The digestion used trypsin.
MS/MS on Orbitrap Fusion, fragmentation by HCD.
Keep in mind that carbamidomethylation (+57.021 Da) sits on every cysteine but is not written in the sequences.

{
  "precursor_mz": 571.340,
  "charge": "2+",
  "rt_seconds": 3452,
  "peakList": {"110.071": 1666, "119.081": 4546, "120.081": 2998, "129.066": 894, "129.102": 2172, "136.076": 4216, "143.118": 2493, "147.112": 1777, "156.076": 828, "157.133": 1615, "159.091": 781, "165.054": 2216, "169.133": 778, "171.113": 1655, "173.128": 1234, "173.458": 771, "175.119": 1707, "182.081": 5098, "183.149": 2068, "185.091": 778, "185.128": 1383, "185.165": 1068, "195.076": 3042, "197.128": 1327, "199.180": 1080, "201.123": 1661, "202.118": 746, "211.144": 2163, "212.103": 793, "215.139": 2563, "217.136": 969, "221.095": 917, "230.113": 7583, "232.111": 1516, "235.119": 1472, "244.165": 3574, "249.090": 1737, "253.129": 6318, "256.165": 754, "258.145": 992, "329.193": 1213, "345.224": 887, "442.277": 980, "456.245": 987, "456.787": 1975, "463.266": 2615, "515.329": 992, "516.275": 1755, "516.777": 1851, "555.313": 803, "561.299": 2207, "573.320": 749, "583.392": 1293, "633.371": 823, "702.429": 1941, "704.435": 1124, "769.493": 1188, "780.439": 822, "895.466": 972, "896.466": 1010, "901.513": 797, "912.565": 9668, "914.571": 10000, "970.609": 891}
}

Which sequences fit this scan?
1. TQPLFLIGPR | confident

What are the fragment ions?
- Imm-F, 120.08
- y1+, 175.12
- a2+, 202.12
- b2-H2O+, 212.10
- b2+, 230.11
- y3+, 329.19
- y4+, 442.28
- y8++, 456.79
- y6+, 702.43
- y8+, 912.57

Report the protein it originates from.
Shikimate kinase 2 (aroL, P0A6E3), residues 2 to 11.